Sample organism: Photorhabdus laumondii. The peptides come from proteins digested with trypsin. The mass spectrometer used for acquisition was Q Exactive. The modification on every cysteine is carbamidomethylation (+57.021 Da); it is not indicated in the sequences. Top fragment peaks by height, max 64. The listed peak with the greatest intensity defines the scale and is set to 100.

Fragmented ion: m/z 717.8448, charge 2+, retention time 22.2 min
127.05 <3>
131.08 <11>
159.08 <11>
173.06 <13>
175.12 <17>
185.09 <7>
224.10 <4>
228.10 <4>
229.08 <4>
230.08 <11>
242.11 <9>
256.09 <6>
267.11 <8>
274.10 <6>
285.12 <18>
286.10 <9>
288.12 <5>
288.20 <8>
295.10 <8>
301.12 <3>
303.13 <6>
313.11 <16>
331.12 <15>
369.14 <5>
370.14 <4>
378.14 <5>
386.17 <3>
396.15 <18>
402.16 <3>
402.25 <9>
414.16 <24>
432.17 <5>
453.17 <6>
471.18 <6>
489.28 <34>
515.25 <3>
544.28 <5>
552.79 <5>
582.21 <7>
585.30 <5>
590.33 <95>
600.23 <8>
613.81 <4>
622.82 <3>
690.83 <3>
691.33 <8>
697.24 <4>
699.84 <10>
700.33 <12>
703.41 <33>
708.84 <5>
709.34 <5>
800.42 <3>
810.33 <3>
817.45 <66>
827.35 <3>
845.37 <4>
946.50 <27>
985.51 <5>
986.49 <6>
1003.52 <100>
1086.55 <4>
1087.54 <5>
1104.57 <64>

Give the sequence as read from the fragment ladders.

The 2+ precursor at m/z 717.8448 corresponds to a neutral mass of 1433.675 Da.

From the C-terminus, the y series, with water plus one proton (19.018) as its origin:
y1 175.12: +156.10 = R
y2 288.20: +113.08 = L/I
y3 402.25: +114.05 = N
y4 489.28: +87.03 = S
y5 590.33: +101.05 = T
y6 703.41: +113.08 = L/I
y7 817.45: +114.04 = N
y8 946.50: +129.05 = E
y9 1003.52: +57.02 = G
y10 1104.57: +101.05 = T
Last y ion to MH+: 330.11 = a stretch of undetermined residues

b series | from N-terminus | start H+ (1.007):
b2 173.06: +172.05 = perhaps D + G (order unknown)
b3 230.08: +57.02 = G
b4 331.12: +101.04 = T
b5 432.17: +101.05 = T
b ion 845.37: +413.20 = a stretch of undetermined residues

From these steps alone: {172.05}GTTGENLTSNLR. Leu and Ile weigh the same, so both are written L.

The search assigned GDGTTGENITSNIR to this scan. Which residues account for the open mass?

Gap 172.05 -> GD (172.048)
Whole peptide: calculated 1433.675 Da, measured 1433.675.

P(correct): 0.99
Ion assignments: 1003.52 (y9) | 590.33 (y5) | 817.45 (y7) | 1104.57 (y10) | 489.28 (y4) | 703.41 (y6) | 946.50 (y8) | 414.16 (b5-H2O) | 175.12 (y1) | 313.11 (b4-H2O) | 331.12 (b4) | 173.06 (b2) | 159.08 (int(GT)) | 230.08 (b3) | 131.08 (int(GT-CO)) | 402.25 (y3) | 600.23 (b7-H2O) | 288.20 (y2) | 986.49 (y9-NH3) | 256.09 (int(DGT-H2O)) | 471.18 (b6-H2O) | 274.10 (int(DGT)) | 303.13 (a4) | 709.34 (precursor-H2O++ 13C) | 544.28 (y10-NH3++) | 432.17 (b5) | 1087.54 (y10-NH3) | 552.79 (y10++) | 288.12 (int(TGE)) | 985.51 (y9-H2O) | 708.84 (precursor-H2O++) | 1086.55 (y10-H2O) | 845.37 (b9) | 301.12 (int(GEN)) | 402.16 (int(TGEN)) | 622.82 (y12-H2O++) | 827.35 (b9-H2O) | 800.42 (y7-NH3)